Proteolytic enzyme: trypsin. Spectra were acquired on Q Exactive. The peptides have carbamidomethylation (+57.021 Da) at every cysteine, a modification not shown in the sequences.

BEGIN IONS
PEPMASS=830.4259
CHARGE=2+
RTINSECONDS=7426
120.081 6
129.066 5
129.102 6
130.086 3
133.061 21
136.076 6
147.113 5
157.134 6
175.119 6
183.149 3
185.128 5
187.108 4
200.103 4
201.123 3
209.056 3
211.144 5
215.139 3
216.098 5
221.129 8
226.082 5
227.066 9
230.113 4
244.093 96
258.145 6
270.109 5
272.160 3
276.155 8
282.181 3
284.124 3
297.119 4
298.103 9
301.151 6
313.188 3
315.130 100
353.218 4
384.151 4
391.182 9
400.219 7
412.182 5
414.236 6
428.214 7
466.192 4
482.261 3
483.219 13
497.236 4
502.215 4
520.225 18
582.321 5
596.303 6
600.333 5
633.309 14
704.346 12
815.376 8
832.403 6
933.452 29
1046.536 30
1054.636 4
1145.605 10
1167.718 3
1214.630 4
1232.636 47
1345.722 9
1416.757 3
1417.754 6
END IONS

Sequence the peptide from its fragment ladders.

Precursor m/z 830.4259 at 2+ works out to 1658.837 Da neutral mass.

Reading from the C-terminal end, the y series starts at water plus a proton (19.018):
y1 147.113: +128.095 = K
y2 276.155: +129.042 = E
y3 391.182: +115.027 = D
y4 520.225: +129.043 = E
y5 633.309: +113.084 = L/I
y6 704.346: +71.037 = A
y7 832.403: +128.057 = Q
y8 933.452: +101.049 = T
y9 1046.536: +113.084 = L/I
y10 1145.605: +99.069 = V
y11 1232.636: +87.031 = S
y12 1345.722: +113.086 = L/I
y13 1416.757: +71.035 = A
Mass difference, last y ion to MH+: 243.09 = a gap that fits D + Q, or E + N, or G + W (order open)

b-ion series, N-terminus onward, starting at 1.007 (a proton):
b2 244.093: +243.086 = a gap that fits D + Q, or E + N, or G + W (order open)
b3 315.130: +71.037 = A
b4 428.214: +113.084 = L/I

The steps fix [243.086]ALSVLTQALEDEK, where a mass stands for residues that they leave open. Read L as L or I.

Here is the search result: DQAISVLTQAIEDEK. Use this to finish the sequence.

243.086 Da is DQ, whose residues add up to 243.086.
Peptide mass: 1658.836 Da (calculated).

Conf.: very strong
Annotation: 129.102 y1-H2O | 130.086 y1-NH3 | 147.113 y1 | 157.134 internal AI-CO | 185.128 internal AI | 187.108 internal SV | 200.103 internal QA | 201.123 internal IS | 215.139 internal LT | 216.098 a2 | 226.082 b2-H2O | 227.066 b2-NH3 | 230.113 internal TQ | 244.093 b2 | 258.145 y2-H2O | 272.160 internal AIS | 276.155 y2 | 297.119 b3-H2O | 298.103 b3-NH3 | 301.151 internal TQA | 313.188 internal QAI | 315.130 b3 | 391.182 y3 | 400.219 a4 | 414.236 internal LTQA | 428.214 b4 | 497.236 b5-H2O | 502.215 y4-H2O | 520.225 y4 | 596.303 b6-H2O | 633.309 y5 | 704.346 y6 | 815.376 y7-NH3 | 832.403 y7 | 933.452 y8 | 1046.536 y9 | 1145.605 y10 | 1214.630 y11-H2O | 1232.636 y11 | 1345.722 y12 | 1416.757 y13